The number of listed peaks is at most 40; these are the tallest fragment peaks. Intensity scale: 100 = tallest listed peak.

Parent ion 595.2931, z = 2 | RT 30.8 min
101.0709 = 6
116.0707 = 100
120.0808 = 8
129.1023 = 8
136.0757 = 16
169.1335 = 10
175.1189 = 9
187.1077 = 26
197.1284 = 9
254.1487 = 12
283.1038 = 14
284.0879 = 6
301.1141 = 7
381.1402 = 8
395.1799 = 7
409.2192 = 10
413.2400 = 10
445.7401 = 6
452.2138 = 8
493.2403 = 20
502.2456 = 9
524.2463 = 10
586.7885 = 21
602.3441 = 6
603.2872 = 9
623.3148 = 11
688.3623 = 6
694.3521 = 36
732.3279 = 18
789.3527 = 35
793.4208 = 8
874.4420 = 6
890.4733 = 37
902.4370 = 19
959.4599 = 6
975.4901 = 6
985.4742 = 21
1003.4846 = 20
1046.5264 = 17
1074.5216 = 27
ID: RPDAYEGLTAP 0.99
Precursor error: -4.9 ppm
Matched intensity: 60%
Species: Streptomyces albidoflavus
Precursor neutral mass: 1188.572 Da
Order taken from the database: R1-Y5
Fragment ions: y1 = 116.0707 | b7 = 789.3527 | b10 = 1074.5216 | y2 = 187.1077 | b9-H2O = 985.4742 | precursor-NH3++ = 586.7885 | b9 = 1003.4846 | b9-H2O++ = 493.2403 | b8 = 902.4370 | b6 = 732.3279 | a10 = 1046.5264 | imm. Y = 136.0757 | b9++ = 502.2456 | b5 = 603.2872 | b7++ = 395.1799 | a9 = 975.4901 | a8 = 874.4420

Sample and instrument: Cleavage enzyme: trypsin. MS/MS on Orbitrap Exploris 480, fragmentation by HCD.